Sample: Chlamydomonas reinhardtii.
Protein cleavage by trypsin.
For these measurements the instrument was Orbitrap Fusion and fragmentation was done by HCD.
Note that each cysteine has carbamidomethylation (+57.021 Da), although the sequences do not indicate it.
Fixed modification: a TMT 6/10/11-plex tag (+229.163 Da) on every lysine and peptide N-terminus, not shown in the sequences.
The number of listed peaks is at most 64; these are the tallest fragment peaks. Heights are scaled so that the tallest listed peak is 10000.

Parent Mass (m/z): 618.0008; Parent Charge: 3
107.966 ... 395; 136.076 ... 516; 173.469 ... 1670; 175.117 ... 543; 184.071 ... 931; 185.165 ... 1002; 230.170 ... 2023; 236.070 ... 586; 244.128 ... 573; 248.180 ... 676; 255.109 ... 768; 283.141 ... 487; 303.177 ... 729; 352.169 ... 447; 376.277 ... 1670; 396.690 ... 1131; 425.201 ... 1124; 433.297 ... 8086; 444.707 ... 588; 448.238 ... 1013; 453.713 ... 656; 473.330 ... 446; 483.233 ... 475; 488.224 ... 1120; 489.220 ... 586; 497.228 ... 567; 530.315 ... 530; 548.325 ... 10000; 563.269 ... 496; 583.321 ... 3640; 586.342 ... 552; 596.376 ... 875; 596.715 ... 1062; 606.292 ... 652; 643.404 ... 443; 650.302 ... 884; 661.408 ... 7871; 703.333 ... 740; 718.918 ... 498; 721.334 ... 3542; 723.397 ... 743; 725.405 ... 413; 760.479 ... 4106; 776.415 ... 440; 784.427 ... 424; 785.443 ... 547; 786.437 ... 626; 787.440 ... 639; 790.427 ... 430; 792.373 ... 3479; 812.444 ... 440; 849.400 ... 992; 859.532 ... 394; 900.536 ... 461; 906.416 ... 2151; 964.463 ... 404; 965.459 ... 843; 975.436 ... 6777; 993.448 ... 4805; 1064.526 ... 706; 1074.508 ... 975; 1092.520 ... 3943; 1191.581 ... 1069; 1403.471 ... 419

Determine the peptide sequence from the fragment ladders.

Precursor m/z 618.0008 at 3+ works out to 1850.981 Da neutral mass.

y series, read from the C-terminus, starting from water plus a proton (19.018):
y1 376.277: +357.259 = K(+229.16)
y2 433.297: +57.020 = G
y3 548.325: +115.028 = D
y4 661.408: +113.083 = L/I
y5 760.479: +99.071 = V
y6 859.532: +99.053 = V
Remainder from the last y ion to MH+: 992.46 = residues not identified by this step

Reading the b ions from the N-terminus, with a proton (1.007) as the start:
b ion 448.238: +447.231 = a gap that fits A + M(+15.99), or M + S, after taking off the terminal +229.16 (order open)
b ion 563.269: +115.031 = D
b ion 650.302: +87.033 = S
b ion 721.334: +71.032 = A
b ion 792.373: +71.039 = A
b ion 849.400: +57.027 = G
b ion 906.416: +57.016 = G
b ion 993.448: +87.032 = S
b ion 1092.520: +99.072 = V
b ion 1191.581: +99.061 = V

Together the steps give [gap 447.231]DSAAGGSVVLDGK, with each open stretch written as its mass. Each L may be isoleucine.

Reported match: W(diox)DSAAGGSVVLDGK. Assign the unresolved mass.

447.231: (tmt)-W(diox), 447.232 by calculation
Whole peptide: calculated 1850.978 Da, measured 1850.981.

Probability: 0.90
Explained peaks: 376.277 -> y1 +K, 433.297 -> y2 +G, 548.325 -> y3 +D, 661.408 -> y4 +L, 760.479 -> y5 +V, 859.532 -> y6 +V, 448.238 -> b1 +W(diox), 563.269 -> b2 +D, 650.302 -> b3 +S, 721.334 -> b4 +A, 792.373 -> b5 +A, 849.400 -> b6 +G, 906.416 -> b7 +G, 993.448 -> b8 +S, 1092.520 -> b9 +V, 1191.581 -> b10 +V, 530.315 -> y3-H2O, 643.404 -> y4-H2O, 703.333 -> b4-H2O, 975.436 -> b8-H2O, 1074.508 -> b9-H2O, 965.459 -> a8, 1064.526 -> a9, 244.128 -> int. GSV, 230.170 -> whole tag